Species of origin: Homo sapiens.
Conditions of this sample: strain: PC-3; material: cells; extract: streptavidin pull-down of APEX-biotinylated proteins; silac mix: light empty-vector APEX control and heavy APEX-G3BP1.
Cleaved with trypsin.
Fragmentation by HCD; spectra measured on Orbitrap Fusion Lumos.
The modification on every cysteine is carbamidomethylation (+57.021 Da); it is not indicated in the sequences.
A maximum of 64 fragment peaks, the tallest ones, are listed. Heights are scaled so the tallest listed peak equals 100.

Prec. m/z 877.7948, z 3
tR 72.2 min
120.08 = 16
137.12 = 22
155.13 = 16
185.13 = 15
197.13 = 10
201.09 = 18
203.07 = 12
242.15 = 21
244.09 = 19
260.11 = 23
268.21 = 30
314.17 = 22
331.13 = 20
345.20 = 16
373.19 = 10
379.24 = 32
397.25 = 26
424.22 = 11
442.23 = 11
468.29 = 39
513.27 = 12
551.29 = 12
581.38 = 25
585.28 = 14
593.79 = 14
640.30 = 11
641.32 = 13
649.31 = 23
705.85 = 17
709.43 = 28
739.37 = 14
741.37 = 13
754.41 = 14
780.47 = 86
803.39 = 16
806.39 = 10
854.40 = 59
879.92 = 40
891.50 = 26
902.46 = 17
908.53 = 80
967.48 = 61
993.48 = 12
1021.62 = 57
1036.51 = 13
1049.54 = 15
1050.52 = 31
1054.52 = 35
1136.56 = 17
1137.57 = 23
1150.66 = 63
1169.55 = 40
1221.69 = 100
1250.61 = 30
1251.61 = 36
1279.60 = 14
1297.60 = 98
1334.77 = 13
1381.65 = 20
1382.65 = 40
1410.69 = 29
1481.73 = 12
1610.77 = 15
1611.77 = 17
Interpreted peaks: y1-18 137.12 | y1 155.13 | internal IA 185.13 | internal AE 201.09 | internal DS 203.07 | internal QI 242.15 | internal DQ 244.09 | y2 268.21 | internal IAE 314.17 | internal SDQ 331.13 | b3 379.24 | y3 397.25 | internal QIAE 442.23 | y4 468.29 | b5 551.29 | y5 581.38 | b11^2+ 585.28 | b12-18^2+ 640.30 | b12^2+ 649.31 | b13^2+ 705.85 | y6 709.43 | b7 739.37 | b14^2+ 741.37 | y7 780.47 | b8 854.40 | y8-17 891.50 | y8 908.53 | b9 967.48 | y9 1021.62 | b10-18 1036.51 | b10 1054.52 | y10 1150.66 | b11 1169.55 | y11 1221.69 | b12-18 1279.60 | b12 1297.60 | y12 1334.77 | b13 1410.69 | b14 1481.73 | b15 1610.77 | b15 isotope 1611.77
Rank 1: K(+8.01)LEGDSTDLSDQIAELQAQIAELK(+8.01)
Assignment confidence: 99%
Precursor error: +0.2 ppm | Matched intensity: 74% | Cleavages seen: 19 of 23 | From protein: Myosin-9 (MYH9, P35579) | Position in protein: 1052-1075 | Species: Homo sapiens | Observed mass: 2630.363 Da